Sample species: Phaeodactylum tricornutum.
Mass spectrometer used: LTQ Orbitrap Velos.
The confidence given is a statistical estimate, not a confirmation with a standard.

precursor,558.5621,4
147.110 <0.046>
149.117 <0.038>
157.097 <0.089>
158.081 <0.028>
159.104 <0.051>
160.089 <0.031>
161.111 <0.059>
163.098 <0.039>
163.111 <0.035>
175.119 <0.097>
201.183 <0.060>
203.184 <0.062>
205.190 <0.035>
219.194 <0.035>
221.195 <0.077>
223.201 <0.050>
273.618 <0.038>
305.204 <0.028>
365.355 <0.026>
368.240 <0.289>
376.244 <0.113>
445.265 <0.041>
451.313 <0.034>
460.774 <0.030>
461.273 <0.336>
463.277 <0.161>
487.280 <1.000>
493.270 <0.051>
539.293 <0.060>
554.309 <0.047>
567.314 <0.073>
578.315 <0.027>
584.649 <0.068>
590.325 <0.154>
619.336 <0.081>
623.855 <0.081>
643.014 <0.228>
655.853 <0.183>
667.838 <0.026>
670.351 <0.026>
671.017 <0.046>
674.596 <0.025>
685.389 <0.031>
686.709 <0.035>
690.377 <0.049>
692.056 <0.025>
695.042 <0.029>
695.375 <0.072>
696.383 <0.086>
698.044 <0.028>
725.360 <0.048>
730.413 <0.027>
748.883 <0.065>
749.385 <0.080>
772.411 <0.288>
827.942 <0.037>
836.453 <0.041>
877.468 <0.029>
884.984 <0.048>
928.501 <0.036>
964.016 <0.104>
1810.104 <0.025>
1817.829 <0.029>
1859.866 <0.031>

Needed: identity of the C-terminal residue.
That is arginine (R).

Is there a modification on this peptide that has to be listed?
Reportable modification: yes; an iTRAQ 8-plex tag on the N-terminus and an iTRAQ 8-plex tag on K13.

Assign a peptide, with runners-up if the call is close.
[iTRAQ8plex]-ASPPDGRLPDADK[iTRAQ8plex]GAR 0.99

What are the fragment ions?
175.119 -> y1, 368.240 -> y4(2+), 376.244 -> b1, 445.265 -> b2-H2O, 461.273 -> y6(2+), 463.277 -> b2, 487.280 -> y11(3+), 493.270 -> b7(2+), 539.293 -> int. PDGRL, 554.309 -> prec-NH3(4+), 567.314 -> y8(2+), 590.325 -> y14(3+), 619.336 -> y15(3+), 623.855 -> y9(2+), 655.853 -> b10(2+), 730.413 -> y11(2+), 748.883 -> b12(2+), 749.385 -> b12(2+) M+1, 772.411 -> b5, 827.942 -> y13-NH3(2+), 836.453 -> y13(2+), 884.984 -> y14(2+), 928.501 -> y15(2+)